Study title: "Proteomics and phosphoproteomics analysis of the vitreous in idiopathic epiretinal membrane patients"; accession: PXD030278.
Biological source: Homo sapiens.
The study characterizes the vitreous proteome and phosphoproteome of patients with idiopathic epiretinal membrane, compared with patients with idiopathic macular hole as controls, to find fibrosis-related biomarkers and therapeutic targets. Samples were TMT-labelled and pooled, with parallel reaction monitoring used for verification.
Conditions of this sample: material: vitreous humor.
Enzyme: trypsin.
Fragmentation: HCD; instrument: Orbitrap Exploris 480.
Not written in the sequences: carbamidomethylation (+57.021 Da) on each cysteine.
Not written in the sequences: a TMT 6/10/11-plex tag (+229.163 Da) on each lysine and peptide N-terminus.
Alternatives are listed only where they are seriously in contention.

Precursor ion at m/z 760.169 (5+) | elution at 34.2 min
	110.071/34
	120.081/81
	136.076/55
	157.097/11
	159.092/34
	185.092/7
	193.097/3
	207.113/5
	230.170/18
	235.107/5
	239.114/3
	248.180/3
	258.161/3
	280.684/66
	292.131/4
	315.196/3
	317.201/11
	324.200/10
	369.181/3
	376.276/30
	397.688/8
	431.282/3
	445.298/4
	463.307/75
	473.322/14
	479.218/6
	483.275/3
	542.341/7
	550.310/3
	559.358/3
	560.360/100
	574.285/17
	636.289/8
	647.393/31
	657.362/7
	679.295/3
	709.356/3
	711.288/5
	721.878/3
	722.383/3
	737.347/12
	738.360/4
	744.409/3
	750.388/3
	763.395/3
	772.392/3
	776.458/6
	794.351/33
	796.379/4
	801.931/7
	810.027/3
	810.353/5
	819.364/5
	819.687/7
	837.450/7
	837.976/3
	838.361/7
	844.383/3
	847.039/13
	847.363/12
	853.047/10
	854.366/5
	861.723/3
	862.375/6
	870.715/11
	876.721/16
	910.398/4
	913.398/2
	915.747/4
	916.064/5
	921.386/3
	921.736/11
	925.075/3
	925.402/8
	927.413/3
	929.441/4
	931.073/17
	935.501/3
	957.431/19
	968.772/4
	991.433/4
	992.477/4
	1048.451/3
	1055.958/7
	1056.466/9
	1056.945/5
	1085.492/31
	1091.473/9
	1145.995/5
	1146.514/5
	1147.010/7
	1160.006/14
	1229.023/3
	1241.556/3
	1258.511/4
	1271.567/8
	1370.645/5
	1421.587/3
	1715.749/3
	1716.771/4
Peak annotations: 560.360 is y3, 120.081 is imm. F, 463.307 is y2, 280.684 is y3(2+), 136.076 is imm. Y, 110.071 is imm. H, 159.092 is imm. W, 1085.492 is b7, 647.393 is y4, 376.276 is y1, 957.431 is b6, 230.170 is tag ion, 574.285 is b3, 931.073 is b21(3+), 876.721 is b20(3+), 1160.006 is b17(2+), 737.347 is b4, 157.097 is internal-SP-28, 317.201 is b1, 324.200 is y4(2+), 853.047 is b19(3+), 1056.466 is b15(2+) iso1, 1091.473 is b16(2+), 1271.567 is b8, 185.092 is internal-SP, 1055.958 is b15(2+), 776.458 is y5-18, 207.113 is internal-AY-28, 819.364 is b18(3+), 1370.645 is b9, 235.107 is internal-AY, 929.441 is a6, 445.298 is y2-18, 968.772 is b22(3+), 991.433 is b14(2+), 292.131 is internal-YQ, 709.356 is a4, 315.196 is y4-18(2+), 239.114 is internal-HT, 1715.749 is b12
Assignment: SPCYGYQWVSEEHEEAHHTAYLVFSPSK
Assignment confidence: 99%
Theoretical neutral mass: 3795.8033 Da; Explained intensity: 71%; Backbone bonds with an ion: 21 of 27; Organism: Homo sapiens; Stretches of unproven order: P2-C3, G5-Y6, S10-E12, H13-E14, V23-F24